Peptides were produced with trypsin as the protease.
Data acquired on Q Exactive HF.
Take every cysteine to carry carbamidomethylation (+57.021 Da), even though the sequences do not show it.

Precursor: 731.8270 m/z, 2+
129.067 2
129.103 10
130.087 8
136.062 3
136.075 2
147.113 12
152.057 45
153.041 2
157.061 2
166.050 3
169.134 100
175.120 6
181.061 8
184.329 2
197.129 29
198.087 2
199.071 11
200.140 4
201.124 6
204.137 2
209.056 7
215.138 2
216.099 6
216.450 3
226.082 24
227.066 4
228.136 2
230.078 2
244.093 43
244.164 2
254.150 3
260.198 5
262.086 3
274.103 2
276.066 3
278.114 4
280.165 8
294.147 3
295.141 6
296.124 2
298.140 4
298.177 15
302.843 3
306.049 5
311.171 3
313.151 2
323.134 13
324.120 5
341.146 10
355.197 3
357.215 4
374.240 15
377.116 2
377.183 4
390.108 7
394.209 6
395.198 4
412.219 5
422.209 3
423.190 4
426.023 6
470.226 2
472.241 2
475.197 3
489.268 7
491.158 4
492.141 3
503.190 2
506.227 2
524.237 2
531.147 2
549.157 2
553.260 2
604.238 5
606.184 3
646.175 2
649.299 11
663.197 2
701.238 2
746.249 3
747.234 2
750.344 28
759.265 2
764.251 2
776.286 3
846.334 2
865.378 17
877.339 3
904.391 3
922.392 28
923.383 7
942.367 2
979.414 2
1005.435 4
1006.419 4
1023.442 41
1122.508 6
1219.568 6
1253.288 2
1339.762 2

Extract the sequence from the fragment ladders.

Precursor m/z 731.8270 at 2+ works out to 1461.639 Da neutral mass.

In the y series, reading runs from the C-terminus and begins at water plus a proton (19.018):
y1 147.113: +128.095 = K
y2 260.198: +113.085 = L/I
y3 374.240: +114.042 = N
y4 489.268: +115.028 = D
y5 649.299: +160.031 = C(+57.02)
y6 750.344: +101.045 = T
y7 865.378: +115.034 = tentatively D
y8 922.392: +57.014 = G
y9 1023.442: +101.050 = T
y10 1122.508: +99.066 = V
y11 1219.568: +97.060 = P
Last y ion to whole peptide (MH+): 243.08 = possibly D + Q, or E + N

b ions read from the N-terminal end; the starting point is a proton (1.007):
b2 244.093: +243.086 = possibly D + Q, or E + N, or G + W
b3 341.146: +97.053 = P

These singly charged ions give only part of the sequence: [243.086 Da]PVTG[115.034 Da]TCDNLK. L is written for L/I.

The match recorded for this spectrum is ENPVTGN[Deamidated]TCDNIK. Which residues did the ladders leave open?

- EN: calculated 243.086, observed 243.086
- N[Deamidated]: calculated 115.027, observed 115.034
The peptide's calculated mass is 1461.641 Da.

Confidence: 99%
Labelled peaks: 147.11: y1; 260.20: y2; 374.24: y3; 489.27: y4; 649.30: y5; 750.34: y6; 865.38: y7; 922.39: y8; 1023.44: y9; 1122.51: y10; 1219.57: y11; 244.09: b2; 341.15: b3; 129.10: y1-18; 130.09: y1-17; 357.22: y3-17; 472.24: y4-17; 904.39: y8-18; 1005.44: y9-18; 1006.42: y9-17; 226.08: b2-18; 227.07: b2-17; 323.13: b3-18; 324.12: b3-17; 422.21: b4-18; 423.19: b4-17; 524.24: b5-17; 216.10: a2; 313.15: a3; 169.13: internal PV-28; 197.13: internal PV; 200.14: internal NI-28; 201.12: internal VT; 228.14: internal NI; 230.08: internal DN; 262.09: internal TC; 274.10: internal TGN[Deamidated]; 276.07: internal CD; 280.17: internal PVT-18; 298.18: internal PVT; 311.17: internal NPV; 355.20: internal PVTG; 377.12: internal N[Deamidated]TC; 390.11: internal CDN; 412.22: internal NPVT; 470.23: internal PVTGN[Deamidated]; 491.16: internal TCDN; 492.14: internal N[Deamidated]TCD; 503.19: internal CDNI